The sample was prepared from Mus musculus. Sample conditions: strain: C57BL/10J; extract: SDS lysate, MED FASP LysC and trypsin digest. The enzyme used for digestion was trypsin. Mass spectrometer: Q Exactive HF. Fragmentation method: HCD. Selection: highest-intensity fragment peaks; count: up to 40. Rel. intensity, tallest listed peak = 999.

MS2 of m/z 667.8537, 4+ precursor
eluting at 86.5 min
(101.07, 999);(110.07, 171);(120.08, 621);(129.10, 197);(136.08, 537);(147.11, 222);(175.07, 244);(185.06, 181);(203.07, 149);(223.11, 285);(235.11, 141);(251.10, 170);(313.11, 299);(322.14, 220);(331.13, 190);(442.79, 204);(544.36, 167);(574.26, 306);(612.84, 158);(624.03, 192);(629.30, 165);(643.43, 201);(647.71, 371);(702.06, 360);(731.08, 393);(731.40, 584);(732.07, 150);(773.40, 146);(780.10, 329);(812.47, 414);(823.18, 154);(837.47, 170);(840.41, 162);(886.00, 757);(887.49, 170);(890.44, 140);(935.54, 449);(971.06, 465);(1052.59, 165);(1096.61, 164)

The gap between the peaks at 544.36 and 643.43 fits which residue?
Gap: 99.07 | Match: valine (V) | Residue mass: 99.07

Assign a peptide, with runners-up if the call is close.
1) DSQFSYAVFGPRVASGDLQVQRLK | 0.99

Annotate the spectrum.
101.07 imm. Q, 120.08 imm. F, 129.10 y1-H2O, 136.08 imm. Y, 147.11 y1, 175.07 a2, 185.06 b2-H2O, 203.07 b2, 223.11 int. SY-CO, 235.11 int. FS, 251.10 int. SY, 313.11 b3-H2O, 322.14 int. SYA, 331.13 b3, 442.79 y7^2+, 544.36 y4, 624.03 y17^3+, 643.43 y5, 647.71 y18^3+, 702.06 y19^3+, 731.08 y20^3+, 780.10 y21^3+, 812.47 y15^2+, 886.00 y16^2+, 935.54 y17^2+, 971.06 y18^2+, 1052.59 y19^2+

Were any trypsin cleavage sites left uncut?
2 missed, following R12 and R22.

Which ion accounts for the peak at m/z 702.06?
That's y19^3+ at m/z 702.06, in other words the last 19 residues (YAVFGPRVASGDLQVQRLK), charge 3+.

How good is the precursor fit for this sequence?
Referenced to the computed m/z of 667.8515, the error is +3.3 ppm.

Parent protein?
Immunoglobulin superfamily member 8 (Igsf8, Q8R366), residues 81 to 104.